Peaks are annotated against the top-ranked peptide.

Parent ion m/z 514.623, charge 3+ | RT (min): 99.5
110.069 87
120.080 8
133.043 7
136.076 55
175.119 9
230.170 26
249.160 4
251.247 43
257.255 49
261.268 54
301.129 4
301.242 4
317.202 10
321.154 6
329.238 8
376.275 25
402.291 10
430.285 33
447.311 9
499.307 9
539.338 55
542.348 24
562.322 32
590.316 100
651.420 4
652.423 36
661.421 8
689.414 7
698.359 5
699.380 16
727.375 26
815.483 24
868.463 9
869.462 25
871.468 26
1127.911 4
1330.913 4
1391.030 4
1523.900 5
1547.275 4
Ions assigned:
  590.316 b3
  110.069 immonium H
  539.338 y2
  136.076 immonium Y
  652.423 y3
  430.285 b2
  562.322 a3
  727.375 b4
  230.170 tag ion
  376.275 y1
  815.483 y4
  699.380 a4
  402.291 a2
  317.202 b1
  133.043 immonium C(cam)
  301.129 internal HY
Likeliest peptide: [TMT6plex]-SLC[Carbamidomethyl]HYLYK[TMT6plex] (prob. 99%)
Molecular formula: C66[13C]8H114N14[15N]2O17S
Matched intensity: 62%
Bond coverage: 7 of 7
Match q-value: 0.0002
Precursor neutral mass: 1540.847 Da

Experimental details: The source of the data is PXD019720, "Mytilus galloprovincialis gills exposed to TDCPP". Sample: Mytilus galloprovincialis. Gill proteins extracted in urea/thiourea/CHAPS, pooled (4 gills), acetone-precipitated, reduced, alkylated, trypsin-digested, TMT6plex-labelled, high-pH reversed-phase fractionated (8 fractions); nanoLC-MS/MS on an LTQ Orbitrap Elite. Recorded for this sample: run type: fraction series; material: gills; mixed conditions: control, solvent control (acetone) and TDCPP 10 µg/L at 7 and 28 days; extract: high pH reversed-phase peptide fraction; fraction: fraction 7. The digest was prepared with trypsin. The data come from LTQ Orbitrap Elite.